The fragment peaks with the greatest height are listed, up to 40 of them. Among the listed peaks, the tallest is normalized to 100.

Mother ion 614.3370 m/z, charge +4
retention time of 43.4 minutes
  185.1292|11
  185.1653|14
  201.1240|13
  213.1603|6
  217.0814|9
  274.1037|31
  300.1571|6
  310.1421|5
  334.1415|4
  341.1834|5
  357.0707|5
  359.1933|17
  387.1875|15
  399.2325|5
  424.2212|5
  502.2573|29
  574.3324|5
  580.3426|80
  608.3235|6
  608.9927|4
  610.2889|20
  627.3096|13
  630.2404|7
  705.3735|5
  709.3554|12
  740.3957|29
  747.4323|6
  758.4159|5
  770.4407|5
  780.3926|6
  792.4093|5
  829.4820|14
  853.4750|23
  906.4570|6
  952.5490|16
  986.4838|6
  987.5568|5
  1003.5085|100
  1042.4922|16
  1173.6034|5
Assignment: GNKPETILVITDGIPNSESDVKK [90%]
PTMs: none; Molecular formula: C106H180N28O38; Backbone bonds with an ion: 9 of 22; Taxon: Dictyostelium discoideum; Neutral mass: 2453.319 Da
Labelled peaks: 185.1653: internal LV-CO, 213.1603: internal LV, 217.0814: internal TD, 274.1037: internal TDG, 387.1875: internal ITDG, 502.2573: y9++, 610.2889: b6-NH3, 627.3096: b6, 630.2404: internal PNSESD, 705.3735: y6, 740.3957: b7, 792.4093: y7, 853.4750: b8, 906.4570: y8, 952.5490: b9, 986.4838: y9-NH3, 1003.5085: y9, 1173.6034: y11

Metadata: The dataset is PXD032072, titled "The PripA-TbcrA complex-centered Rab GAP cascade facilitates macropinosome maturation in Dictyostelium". Sample from Dictyostelium discoideum. Protease: trypsin. Instrument: Q Exactive, HCD.